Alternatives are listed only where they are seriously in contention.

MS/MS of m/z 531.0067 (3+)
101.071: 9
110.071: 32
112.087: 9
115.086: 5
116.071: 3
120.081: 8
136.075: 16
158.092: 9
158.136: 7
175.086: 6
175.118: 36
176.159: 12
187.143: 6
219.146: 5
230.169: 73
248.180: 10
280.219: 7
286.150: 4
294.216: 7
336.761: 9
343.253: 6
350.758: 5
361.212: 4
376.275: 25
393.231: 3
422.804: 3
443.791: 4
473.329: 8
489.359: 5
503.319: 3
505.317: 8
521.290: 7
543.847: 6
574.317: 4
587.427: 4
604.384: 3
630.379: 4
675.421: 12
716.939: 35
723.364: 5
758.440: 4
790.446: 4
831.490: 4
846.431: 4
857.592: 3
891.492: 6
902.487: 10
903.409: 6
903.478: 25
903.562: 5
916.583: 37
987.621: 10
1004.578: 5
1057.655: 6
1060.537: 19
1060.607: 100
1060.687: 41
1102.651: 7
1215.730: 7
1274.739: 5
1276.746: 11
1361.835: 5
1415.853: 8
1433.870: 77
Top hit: (+229.16)-K(+229.16)LTDAVEK(+229.16)
Certainty: confident, 99%
Calculated monoisotopic mass: 1589.9961 Da
Mass error: +1.4 ppm
Protein: Protein kinase C and casein kinase substrate in neurons protein 1 (NEMVEDRAFT_v1g229120, A7S0K6)
Order not fixed by the main ion series: none
Peak annotations: 230.169 cleaved tag; 916.583 b_4; 376.275 y_1; 675.421 y_4; 987.621 b_5; 505.317 y_2; 294.216 b_1^2; 1215.730 b_7; 891.492 y_6; 543.847 b_6^2; 350.758 b_2^2; 1004.578 y_7; 587.427 b_1; 790.446 y_5; 604.384 y_3

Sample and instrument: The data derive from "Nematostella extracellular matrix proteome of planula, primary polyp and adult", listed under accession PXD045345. organism=Nematostella vectensis. Conditions of this sample: material: decellularized mesoglea (extracellular matrix). Protease for the digest: trypsin. Acquired on Q Exactive.